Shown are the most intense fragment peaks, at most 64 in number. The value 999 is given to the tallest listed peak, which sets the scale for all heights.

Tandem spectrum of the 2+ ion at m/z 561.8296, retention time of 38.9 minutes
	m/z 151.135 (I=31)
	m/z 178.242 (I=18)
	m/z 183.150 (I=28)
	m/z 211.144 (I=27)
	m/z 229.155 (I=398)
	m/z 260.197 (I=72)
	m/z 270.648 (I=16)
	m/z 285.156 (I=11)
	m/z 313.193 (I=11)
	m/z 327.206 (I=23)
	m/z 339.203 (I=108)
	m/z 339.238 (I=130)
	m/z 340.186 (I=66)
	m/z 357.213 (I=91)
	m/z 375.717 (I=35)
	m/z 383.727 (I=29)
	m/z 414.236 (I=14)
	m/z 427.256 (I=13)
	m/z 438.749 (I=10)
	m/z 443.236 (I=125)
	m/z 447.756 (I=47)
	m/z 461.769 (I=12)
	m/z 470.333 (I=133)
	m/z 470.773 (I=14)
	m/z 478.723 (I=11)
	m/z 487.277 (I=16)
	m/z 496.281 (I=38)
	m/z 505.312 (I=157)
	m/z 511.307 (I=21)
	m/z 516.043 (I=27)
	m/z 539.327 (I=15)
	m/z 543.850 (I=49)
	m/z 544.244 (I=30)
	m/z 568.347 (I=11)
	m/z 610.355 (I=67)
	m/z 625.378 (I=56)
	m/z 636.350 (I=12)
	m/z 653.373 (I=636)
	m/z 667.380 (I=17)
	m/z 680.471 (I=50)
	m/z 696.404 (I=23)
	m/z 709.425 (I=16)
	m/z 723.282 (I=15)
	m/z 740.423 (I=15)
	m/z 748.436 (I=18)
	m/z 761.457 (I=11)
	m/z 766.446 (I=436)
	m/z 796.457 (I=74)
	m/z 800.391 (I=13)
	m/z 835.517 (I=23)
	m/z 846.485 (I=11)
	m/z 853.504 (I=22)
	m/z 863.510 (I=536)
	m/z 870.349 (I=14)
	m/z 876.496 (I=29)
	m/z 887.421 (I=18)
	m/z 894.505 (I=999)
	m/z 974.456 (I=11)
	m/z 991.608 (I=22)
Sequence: TPKSPVGVQPI, probability 99%
Formula: C51H87N13O15
Bonds covered: 8 of 10
Species: Homo sapiens
Order taken from the database: P2-K3, P5-V6
Peak assignments: 229.155 -> y2, 357.213 -> y3, 709.425 -> y7, 796.457 -> y8, 511.307 -> y10(2+), 327.206 -> b3, 414.236 -> b4, 610.355 -> b6, 667.380 -> b7, 766.446 -> b8, 383.727 -> b8(2+), 894.505 -> b9, 447.756 -> b9(2+), 496.281 -> b10(2+), 211.144 -> y2-H2O, 339.203 -> y3-H2O, 340.186 -> y3-NH3, 748.436 -> b8-H2O, 876.496 -> b9-H2O, 438.749 -> b9-H2O(2+), 487.277 -> b10-H2O(2+), 285.156 -> int. GVQ

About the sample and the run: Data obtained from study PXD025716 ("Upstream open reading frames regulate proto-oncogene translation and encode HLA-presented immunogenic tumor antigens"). The sample was prepared from Homo sapiens. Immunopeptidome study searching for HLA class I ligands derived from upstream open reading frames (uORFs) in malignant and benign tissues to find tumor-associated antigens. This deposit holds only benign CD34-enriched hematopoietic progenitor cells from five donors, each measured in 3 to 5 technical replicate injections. Sample conditions: material: CD34-enriched hematopoietic progenitor cells from mobilized blood; clinical group: benign (no hematological malignancy); extract: HLA class I peptides (W6/32 immunoaffinity); method: nano-LC-MS/MS, Orbitrap Fusion Lumos, CID, positive. Protease digestion: not performed. Fragmentation used: CID.